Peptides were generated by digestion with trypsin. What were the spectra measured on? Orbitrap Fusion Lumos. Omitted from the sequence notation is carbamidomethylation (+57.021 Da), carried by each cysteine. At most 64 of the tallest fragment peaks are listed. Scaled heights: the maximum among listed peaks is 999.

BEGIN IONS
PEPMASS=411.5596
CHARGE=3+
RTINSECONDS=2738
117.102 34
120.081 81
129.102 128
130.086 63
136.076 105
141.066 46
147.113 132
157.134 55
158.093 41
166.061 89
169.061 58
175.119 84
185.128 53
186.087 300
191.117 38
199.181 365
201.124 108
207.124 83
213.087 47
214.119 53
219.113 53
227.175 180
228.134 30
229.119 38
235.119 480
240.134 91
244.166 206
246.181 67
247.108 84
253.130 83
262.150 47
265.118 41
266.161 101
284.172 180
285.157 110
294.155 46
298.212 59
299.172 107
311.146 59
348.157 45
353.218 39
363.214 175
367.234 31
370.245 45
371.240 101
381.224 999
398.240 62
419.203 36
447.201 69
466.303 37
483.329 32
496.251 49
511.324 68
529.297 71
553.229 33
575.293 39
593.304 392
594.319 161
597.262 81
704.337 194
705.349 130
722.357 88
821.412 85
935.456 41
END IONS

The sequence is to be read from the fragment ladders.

The 3+ precursor ion, m/z 411.5596, has neutral mass 1231.657 Da.

y ladder as read from the C-terminus, with water plus a proton (19.018) as the base:
y1 147.113: +128.095 = K
y2 284.172: +137.059 = H
y3 381.224: +97.052 = P
y4 496.251: +115.027 = D
y5 593.304: +97.053 = P
y7 821.412: +228.108 = a gap (could be D + L/I, or E + V, or M + P, in either order)
y8 935.456: +114.044 = N
From the end of the y ladder to the whole peptide (MH+): 297.21 = a gap, not read here

b ions in order from the N-terminus, measured from a proton (1.007):
b2 227.175: +226.168 = perhaps L/I + L/I
b3 298.212: +71.037 = A
b5 511.324: +213.112 = a gap (could be G + R, or N + V, in either order)

Between the cleavages of b 511.324 and y 821.412, by the precursor mass: 99.06 = V
Between the cleavages of b 511.324 and y 593.304, by the precursor mass: 129.04 = E

Sequence with mass gaps: [226.168 Da]ANVEPDPHK.

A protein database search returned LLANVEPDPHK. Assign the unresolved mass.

226.168: LL, 226.168 by calculation
Calculated mass 1231.656 Da; observed 1231.657 Da.

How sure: almost certain, 99%
Fragment assignments: [(147.113, "y1"), (284.172, "y2"), (381.224, "y3"), (191.117, "y3^2"), (496.251, "y4"), (593.304, "y5"), (821.412, "y7"), (935.456, "y8"), (227.175, "b2"), (298.212, "b3"), (511.324, "b5"), (129.102, "y1-H2O"), (130.086, "y1-NH3"), (266.161, "y2-H2O"), (363.214, "y3-H2O"), (575.293, "y5-H2O"), (704.337, "y6-H2O"), (199.181, "a2"), (483.329, "a5"), (157.134, "int(LA-CO)"), (158.093, "int(AN-CO)"), (185.128, "int(LA)"), (186.087, "int(AN)"), (201.124, "int(VE-CO)"), (207.124, "int(PH-CO)"), (213.087, "int(PD)"), (214.119, "int(NV)"), (229.119, "int(VE)"), (235.119, "int(PH)"), (285.157, "int(ANV)"), (299.172, "int(LAN)"), (398.240, "int(LANV)"), (447.201, "int(PDPH)")]